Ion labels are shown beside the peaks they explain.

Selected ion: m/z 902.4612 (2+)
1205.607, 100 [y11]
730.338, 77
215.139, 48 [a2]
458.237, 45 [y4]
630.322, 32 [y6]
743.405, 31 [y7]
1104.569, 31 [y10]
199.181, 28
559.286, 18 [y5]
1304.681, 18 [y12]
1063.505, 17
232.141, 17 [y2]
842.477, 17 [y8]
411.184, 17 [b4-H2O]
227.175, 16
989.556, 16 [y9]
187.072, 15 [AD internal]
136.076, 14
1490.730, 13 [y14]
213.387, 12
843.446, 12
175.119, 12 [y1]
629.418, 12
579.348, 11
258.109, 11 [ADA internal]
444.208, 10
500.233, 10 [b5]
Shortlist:
- EIADAVTDFVLATPEGR	very high
PTMs: none
Chemical formula: C79H126N20O28
Explained intensity: 68%
Cleavages seen: 12 of 16
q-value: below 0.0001
Stretches of unproven order: E1-A3, D4-A5, P14-E15

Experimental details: The analysed material came from Microbacterium sp. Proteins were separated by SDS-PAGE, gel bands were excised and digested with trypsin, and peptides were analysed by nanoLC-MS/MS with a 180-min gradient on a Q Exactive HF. Sample conditions: strain: HG3. Protease used: trypsin. The mass spectrometer was Q Exactive HF.